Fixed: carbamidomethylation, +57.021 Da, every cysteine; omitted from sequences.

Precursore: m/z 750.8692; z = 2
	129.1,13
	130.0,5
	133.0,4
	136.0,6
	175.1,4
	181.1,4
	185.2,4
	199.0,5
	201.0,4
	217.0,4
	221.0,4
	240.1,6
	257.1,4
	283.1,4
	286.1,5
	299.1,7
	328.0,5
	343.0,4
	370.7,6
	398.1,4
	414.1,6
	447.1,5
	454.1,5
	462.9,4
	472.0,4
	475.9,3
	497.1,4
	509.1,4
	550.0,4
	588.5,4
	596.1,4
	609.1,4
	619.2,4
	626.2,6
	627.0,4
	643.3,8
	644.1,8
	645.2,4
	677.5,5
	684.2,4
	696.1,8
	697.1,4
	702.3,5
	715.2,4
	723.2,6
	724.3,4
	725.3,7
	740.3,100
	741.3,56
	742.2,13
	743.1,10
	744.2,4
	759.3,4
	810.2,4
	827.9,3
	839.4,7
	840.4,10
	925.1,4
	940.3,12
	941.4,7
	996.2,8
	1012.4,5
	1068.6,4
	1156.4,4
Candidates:
1) ESESGATVPPVSNAR, probability 99%
Chemical formula: C61H101N19O25; Monoisotopic mass: 1499.7216 Da; Bonds covered: 8 of 14; Species: Drosophila melanogaster; Measured neutral mass: 1499.724 Da; Stretches of unproven order: E1-S2, E3-S4, G5-A6, P10-V11, S12-A14
Peak identities:
175.1  y1
199.0  b2-H2O
217.0  b2
328.0  b3-H2O
343.0  y3-NH3
447.1  y4
472.0  b5-H2O
626.2  y6-NH3
643.3  y6
644.1  b7-H2O
645.2  b7-H2O 13C
723.2  y7-NH3
740.3  y7
741.3  y7 13C
839.4  y8
840.4  b9-H2O
940.3  y9
941.4  y9 13C
1068.6  y11

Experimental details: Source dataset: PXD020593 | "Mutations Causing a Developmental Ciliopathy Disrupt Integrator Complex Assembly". The study covers Drosophila melanogaster and Homo sapiens. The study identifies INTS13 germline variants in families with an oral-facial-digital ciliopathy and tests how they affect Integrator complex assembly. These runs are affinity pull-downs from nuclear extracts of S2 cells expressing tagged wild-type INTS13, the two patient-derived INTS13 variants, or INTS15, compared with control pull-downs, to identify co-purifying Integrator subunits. Proteolysis: trypsin. The mass spectrometer was Orbitrap Fusion. Fragment tolerance: 0.5 m/z.